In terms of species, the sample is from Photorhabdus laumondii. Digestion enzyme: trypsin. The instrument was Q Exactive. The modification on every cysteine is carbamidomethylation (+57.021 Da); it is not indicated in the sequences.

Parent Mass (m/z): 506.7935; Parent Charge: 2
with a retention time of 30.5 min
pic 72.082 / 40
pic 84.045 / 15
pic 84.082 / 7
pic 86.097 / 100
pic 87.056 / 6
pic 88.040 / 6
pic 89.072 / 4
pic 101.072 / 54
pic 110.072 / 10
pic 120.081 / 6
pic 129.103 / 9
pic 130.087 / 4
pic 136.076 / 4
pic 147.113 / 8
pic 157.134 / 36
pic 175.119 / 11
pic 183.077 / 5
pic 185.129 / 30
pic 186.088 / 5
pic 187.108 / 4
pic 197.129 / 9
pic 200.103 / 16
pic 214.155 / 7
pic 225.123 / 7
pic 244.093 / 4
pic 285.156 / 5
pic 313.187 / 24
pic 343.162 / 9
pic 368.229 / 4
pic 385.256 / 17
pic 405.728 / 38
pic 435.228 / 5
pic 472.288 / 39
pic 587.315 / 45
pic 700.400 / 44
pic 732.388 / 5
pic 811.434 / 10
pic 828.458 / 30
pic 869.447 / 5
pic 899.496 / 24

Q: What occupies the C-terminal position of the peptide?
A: R (arginine).

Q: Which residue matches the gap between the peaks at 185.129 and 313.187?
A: Between the peaks lies a gap of 128.058, matching glutamine (Q), for which the residue mass is 128.059.

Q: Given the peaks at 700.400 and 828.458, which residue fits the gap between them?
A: Gap: 128.058 | Match: glutamine (Q) | Residue mass: 128.059

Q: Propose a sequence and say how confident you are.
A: IAQLDSPLR - secure, 99%

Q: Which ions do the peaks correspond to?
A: y1 = 175.119 | y3 = 385.256 | y4 = 472.288 | y5 = 587.315 | y6 = 700.400 | y7 = 828.458 | y8 = 899.496 | b2 = 185.129 | b3 = 313.187 | y3-NH3 = 368.229 | y5-H2O 2+ = 285.156 | y7-NH3 = 811.434 | y7-H2O 2+ = 405.728 | a2 = 157.134 | AQ internal = 200.103 | Q-NH3 immonium = 84.045 | L/I immonium = 86.097 | D immonium = 88.040 | Q immonium = 101.072

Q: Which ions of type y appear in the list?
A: y1, y3, y4, y5, y6, y7 and y8.

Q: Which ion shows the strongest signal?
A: m/z 86.097 = L/I immonium; the immonium ion of leucine or isoleucine.

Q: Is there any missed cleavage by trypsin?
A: No site was missed.